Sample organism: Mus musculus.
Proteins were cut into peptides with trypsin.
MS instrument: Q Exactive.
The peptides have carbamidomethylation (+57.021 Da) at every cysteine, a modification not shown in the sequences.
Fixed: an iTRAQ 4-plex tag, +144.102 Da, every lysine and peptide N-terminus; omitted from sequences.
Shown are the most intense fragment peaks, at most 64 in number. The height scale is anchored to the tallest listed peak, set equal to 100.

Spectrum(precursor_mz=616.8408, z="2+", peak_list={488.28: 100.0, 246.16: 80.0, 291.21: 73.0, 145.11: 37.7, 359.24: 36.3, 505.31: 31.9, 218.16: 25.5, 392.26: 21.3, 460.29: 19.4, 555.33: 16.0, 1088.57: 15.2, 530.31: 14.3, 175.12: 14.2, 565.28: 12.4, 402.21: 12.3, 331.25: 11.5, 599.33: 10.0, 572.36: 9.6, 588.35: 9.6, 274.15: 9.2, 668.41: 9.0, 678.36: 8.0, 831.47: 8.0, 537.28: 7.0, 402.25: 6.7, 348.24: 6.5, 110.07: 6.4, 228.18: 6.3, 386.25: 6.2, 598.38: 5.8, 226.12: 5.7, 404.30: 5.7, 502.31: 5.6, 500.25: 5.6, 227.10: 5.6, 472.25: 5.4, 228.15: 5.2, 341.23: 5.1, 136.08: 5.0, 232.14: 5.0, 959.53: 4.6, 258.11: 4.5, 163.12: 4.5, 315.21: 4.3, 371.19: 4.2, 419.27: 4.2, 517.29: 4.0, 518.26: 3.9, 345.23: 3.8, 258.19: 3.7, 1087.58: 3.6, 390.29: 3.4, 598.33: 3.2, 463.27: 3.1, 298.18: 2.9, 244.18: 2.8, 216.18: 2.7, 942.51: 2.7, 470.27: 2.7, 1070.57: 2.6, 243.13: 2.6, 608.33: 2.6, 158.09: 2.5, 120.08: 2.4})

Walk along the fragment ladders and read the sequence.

Precursor m/z 616.8408 at 2+ works out to 1231.667 Da neutral mass.

The y series is read from the C-terminus and starts from water plus a proton (19.018):
y1 291.21: +272.19 = K(+144.10)
y2 392.26: +101.05 = T
y3 555.33: +163.07 = Y
y4 668.41: +113.08 = L/I
y5 831.47: +163.06 = Y
y6 959.53: +128.06 = Q
Interval from the last y ion to the full peptide (MH+): 273.14 = E with the terminal +144.10

b-ion series, N-terminus onward, starting at 1.007 (a proton):
b1 274.15: +273.14 = E with the terminal +144.10
b2 402.21: +128.06 = Q
b3 565.28: +163.07 = Y
b4 678.36: +113.08 = L/I
Delta (MH+ - H2O - last b): 536.30 = an unassigned stretch

We match the spectrum to EQYLYTK, calculated mass 1231.669 Da. Note that the steps do not separate L from I.

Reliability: firm, 99%
Peak assignments: 136.08: immonium Y, 145.11: intact tag, 246.16: a1, 274.15: b1, 291.21: y1, 392.26: y2, 402.21: b2, 537.28: a3, 555.33: y3, 565.28: b3, 608.33: precursor-17^2+, 668.41: y4, 678.36: b4, 831.47: y5, 942.51: y6-17, 959.53: y6